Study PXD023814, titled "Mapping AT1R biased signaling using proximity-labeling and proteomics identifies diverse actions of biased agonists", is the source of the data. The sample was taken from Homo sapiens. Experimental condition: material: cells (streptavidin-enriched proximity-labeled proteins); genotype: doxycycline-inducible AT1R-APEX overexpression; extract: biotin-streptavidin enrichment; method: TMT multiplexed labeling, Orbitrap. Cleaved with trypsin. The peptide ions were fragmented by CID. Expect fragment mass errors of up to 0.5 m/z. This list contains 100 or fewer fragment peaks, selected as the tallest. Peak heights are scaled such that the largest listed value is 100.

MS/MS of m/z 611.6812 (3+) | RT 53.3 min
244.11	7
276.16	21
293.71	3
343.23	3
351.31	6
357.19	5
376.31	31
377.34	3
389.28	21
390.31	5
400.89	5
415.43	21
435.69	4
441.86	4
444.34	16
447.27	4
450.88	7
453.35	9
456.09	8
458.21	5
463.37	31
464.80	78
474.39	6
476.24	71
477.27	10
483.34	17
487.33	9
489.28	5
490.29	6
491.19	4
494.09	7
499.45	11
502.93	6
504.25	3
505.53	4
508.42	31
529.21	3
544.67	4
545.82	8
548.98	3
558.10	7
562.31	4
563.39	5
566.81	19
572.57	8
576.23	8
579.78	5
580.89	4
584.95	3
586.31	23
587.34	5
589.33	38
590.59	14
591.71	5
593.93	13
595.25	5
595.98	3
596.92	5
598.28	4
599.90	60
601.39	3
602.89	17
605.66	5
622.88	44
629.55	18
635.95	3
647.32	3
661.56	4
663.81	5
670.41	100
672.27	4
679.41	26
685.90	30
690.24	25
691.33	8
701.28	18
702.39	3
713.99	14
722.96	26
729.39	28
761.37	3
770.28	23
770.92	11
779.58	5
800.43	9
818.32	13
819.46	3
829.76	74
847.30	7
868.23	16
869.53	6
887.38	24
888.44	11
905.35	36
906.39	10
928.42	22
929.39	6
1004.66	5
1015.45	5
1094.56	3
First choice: (+229.16)-VSAVDQVSQTISLTR (99%)
Chemical formula: C75[13C]4H138N21[15N]O27
Calculated mass: 1832.0206 Da
Mass error: +0.6 ppm
Intensity explained: 58%
Bonds covered: 12 of 14
Species: Homo sapiens
Observed mass: 1832.022 Da
Order taken from the database: V1-A3
Fragment ions:
* 276.16 = y_2
* 389.28 = y_3
* 390.31 = y_3 M+1
* 444.34 = y_8-H2O^2
* 453.35 = y_8^2
* 458.21 = y_4-H2O
* 464.80 = b_7^2
* 476.24 = y_4
* 477.27 = y_4 M+1
* 487.33 = b_3
* 499.45 = b_8-H2O^2
* 502.93 = y_9^2
* 508.42 = b_8^2
* 566.81 = y_10^2
* 586.31 = b_4
* 587.34 = b_4 M+1
* 589.33 = y_5
* 622.88 = b_10^2
* 670.41 = b_11-H2O^2
* 679.41 = b_11^2
* 690.24 = y_6
* 691.33 = y_6 M+1
* 701.28 = b_5
* 702.39 = b_5 M+1
* 713.99 = b_12-H2O^2
* 722.96 = b_12^2
* 818.32 = y_7
* 819.46 = y_7 M+1
* 829.76 = b_14^2
* 905.35 = y_8
* 906.39 = y_8 M+1
* 928.42 = b_7
* 929.39 = b_7 M+1
* 1004.66 = y_9
* 1015.45 = b_8